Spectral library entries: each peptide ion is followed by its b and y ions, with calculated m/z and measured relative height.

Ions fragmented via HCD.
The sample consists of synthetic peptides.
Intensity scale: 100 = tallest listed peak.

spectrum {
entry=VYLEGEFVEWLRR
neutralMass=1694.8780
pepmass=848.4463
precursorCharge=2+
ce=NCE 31
# Product m/z | relative abundance [%] | Annotation
175.119 | 72.71 | y1
263.139 | 72.71 | b2
376.223 | 21.14 | b3
503.285 | 20.15 | y7++
596.317 | 100.00 | y9++
630.383 | 40.43 | y4
691.330 | 10.68 | b6
717.380 | 24.12 | y11++
798.912 | 18.03 | y12++
1191.627 | 15.67 | y9
1521.774 | 29.66 | b12
}

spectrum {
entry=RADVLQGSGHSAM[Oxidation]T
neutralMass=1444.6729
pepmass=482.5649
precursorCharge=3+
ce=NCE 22
# Product m/z | relative abundance [%] | Annotation
120.066 | 19.70 | y1
267.101 | 4.13 | y2
278.166 | 19.17 | b5++
342.195 | 14.01 | b6++
343.172 | 9.14 | b3
353.645 | 0.64 | y7++
370.706 | 9.80 | b7++
382.156 | 5.27 | y8++
425.170 | 0.63 | y4
442.241 | 100.00 | b4
446.185 | 12.87 | y9++
502.727 | 0.68 | y10++
511.262 | 3.07 | b10++
554.778 | 5.27 | b11++
555.325 | 84.91 | b5
562.229 | 0.59 | y5
590.297 | 24.10 | b12++
619.250 | 5.43 | y6
663.815 | 63.48 | b13++
683.383 | 11.07 | b6
706.282 | 8.49 | y7
740.405 | 3.77 | b7
763.304 | 55.03 | y8
891.362 | 7.98 | y9
}

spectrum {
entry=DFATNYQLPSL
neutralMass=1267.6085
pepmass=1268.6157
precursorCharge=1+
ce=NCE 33
# Product m/z | relative abundance [%] | Annotation
219.134 | 8.61 | y2
263.103 | 53.37 | b2
316.187 | 100.00 | y3
334.140 | 66.99 | b3
429.271 | 30.69 | y4
435.187 | 31.81 | b4
549.230 | 20.85 | b5
712.294 | 76.71 | b6
720.393 | 1.04 | y6
840.352 | 13.06 | b7
953.436 | 11.98 | b8
}

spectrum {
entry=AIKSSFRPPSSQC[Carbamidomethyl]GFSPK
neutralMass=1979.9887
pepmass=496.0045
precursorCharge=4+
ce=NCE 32
# Product m/z | relative abundance [%] | Annotation
147.113 | 22.29 | y1
185.128 | 11.79 | b2
239.637 | 2.80 | y4++
244.166 | 78.76 | y2
296.508 | 2.34 | b8+++
313.223 | 4.60 | b3
331.198 | 49.00 | y3
348.163 | 9.21 | y6++
395.732 | 14.11 | b7++
400.255 | 5.73 | b4
444.259 | 31.01 | b8++
478.266 | 23.80 | y4
492.785 | 5.65 | b9++
535.287 | 100.00 | y5
536.301 | 62.74 | b10++
579.817 | 40.48 | b11++
596.277 | 2.80 | y11++
634.356 | 3.67 | b6
643.846 | 34.99 | b12++
674.327 | 2.33 | y12++
695.318 | 89.84 | y6
723.862 | 1.92 | b13++
752.372 | 3.08 | b14++
790.457 | 8.29 | b7
834.894 | 3.10 | y15++
869.422 | 3.01 | b16++
1158.627 | 2.21 | b11
}

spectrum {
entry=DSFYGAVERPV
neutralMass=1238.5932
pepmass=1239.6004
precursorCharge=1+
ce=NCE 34
# Product m/z | relative abundance [%] | Annotation
203.066 | 1.12 | b2
215.139 | 22.16 | y2
350.135 | 9.50 | b3
371.240 | 36.79 | y3
500.283 | 4.81 | y4
513.198 | 4.66 | b4
570.219 | 9.64 | b5
599.351 | 3.55 | y5
641.257 | 25.42 | b6
670.388 | 3.34 | y6
727.410 | 6.85 | y7
740.325 | 9.59 | b7
869.368 | 3.20 | b8
890.473 | 3.70 | y8
1025.469 | 43.46 | b9
1037.542 | 3.72 | y9
1122.521 | 3.53 | b10
1124.573 | 100.00 | y10
}

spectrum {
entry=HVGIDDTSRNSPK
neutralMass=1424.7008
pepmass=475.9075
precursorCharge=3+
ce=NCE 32
# Product m/z | relative abundance [%] | Annotation
147.113 | 32.03 | y1
237.135 | 61.08 | b2
244.166 | 40.60 | y2
395.214 | 37.04 | y7++
452.728 | 18.99 | y8++
510.241 | 14.28 | y9++
522.267 | 14.43 | b5
591.779 | 16.10 | b11++
595.294 | 100.00 | y11++
637.294 | 31.25 | b6
644.828 | 48.10 | y12++
}

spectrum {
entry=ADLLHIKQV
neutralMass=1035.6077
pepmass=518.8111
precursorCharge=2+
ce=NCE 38
# Product m/z | relative abundance [%] | Annotation
118.086 | 19.75 | y1
187.071 | 49.05 | b2
246.145 | 36.38 | y2
300.155 | 81.69 | b3
312.695 | 22.19 | y5++
369.237 | 12.85 | y6++
374.240 | 69.34 | y3
413.239 | 10.05 | b4
425.779 | 2.80 | y7++
460.272 | 5.38 | b8++
483.293 | 2.22 | y8++
487.324 | 18.40 | y4
550.298 | 100.00 | b5
624.383 | 43.58 | y5
663.382 | 40.82 | b6
737.467 | 12.96 | y6
791.477 | 9.18 | b7
850.551 | 3.68 | y7
919.536 | 2.52 | b8
965.578 | 3.11 | y8
}

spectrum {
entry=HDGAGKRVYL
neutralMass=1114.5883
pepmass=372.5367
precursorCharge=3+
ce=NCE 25
# Product m/z | relative abundance [%] | Annotation
132.102 | 37.04 | y1
253.093 | 25.54 | b2
295.165 | 12.27 | y2
310.115 | 7.16 | b3
339.719 | 2.28 | y5++
361.688 | 27.98 | b7++
368.229 | 7.97 | y6++
381.152 | 9.30 | b4
403.748 | 2.14 | y7++
411.222 | 21.30 | b8++
432.259 | 18.31 | y8++
438.173 | 7.75 | b5
489.772 | 45.24 | y9++
492.754 | 100.00 | b9++
550.335 | 15.93 | y4
678.430 | 3.52 | y5
735.451 | 5.88 | y6
}

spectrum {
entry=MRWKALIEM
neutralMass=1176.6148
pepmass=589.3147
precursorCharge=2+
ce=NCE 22
# Product m/z | relative abundance [%] | Annotation
150.058 | 6.46 | y1
279.101 | 22.24 | y2
288.149 | 4.35 | b2
392.185 | 10.49 | y3
393.726 | 4.18 | b6++
450.268 | 41.82 | b7++
514.789 | 100.00 | b8++
523.794 | 23.28 | y8++
576.306 | 3.79 | y5
602.323 | 16.67 | b4
673.360 | 10.11 | b5
786.444 | 23.57 | b6
890.480 | 5.75 | y7
899.528 | 65.23 | b7
1028.571 | 5.74 | b8
}

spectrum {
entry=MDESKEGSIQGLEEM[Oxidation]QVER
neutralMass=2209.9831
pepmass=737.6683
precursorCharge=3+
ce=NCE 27
# Product m/z | relative abundance [%] | Annotation
175.119 | 23.73 | y1
247.075 | 39.18 | b2
266.148 | 1.22 | y4++
304.162 | 36.89 | y2
339.666 | 4.03 | y5++
376.117 | 14.00 | b3
403.230 | 20.96 | y3
404.187 | 4.43 | y6++
432.674 | 2.00 | b8++
463.149 | 8.32 | b4
468.708 | 7.90 | y7++
489.216 | 5.52 | b9++
525.250 | 11.81 | y8++
531.289 | 24.77 | y4
553.245 | 14.36 | b10++
553.761 | 16.61 | y9++
581.756 | 30.91 | b11++
591.244 | 5.81 | b5
617.790 | 20.34 | y10++
638.298 | 8.25 | b12++
674.332 | 3.00 | y11++
678.324 | 33.94 | y5
702.819 | 5.55 | b13++
720.287 | 8.87 | b6
767.341 | 3.52 | b14++
777.308 | 6.53 | b7
807.367 | 65.33 | y6
840.858 | 2.24 | b15++
864.340 | 22.28 | b8
874.928 | 6.98 | y15++
904.888 | 1.42 | b16++
918.444 | 22.64 | y16++
936.409 | 100.00 | y7
954.422 | 2.83 | b17++
977.424 | 32.30 | b9
982.965 | 25.07 | y17++
1040.479 | 33.01 | y18++
1049.493 | 14.54 | y8
1105.483 | 13.85 | b10
1106.515 | 81.25 | y9
1162.505 | 22.19 | b11
1234.573 | 10.91 | y10
1275.589 | 7.36 | b12
1404.631 | 3.17 | b13
}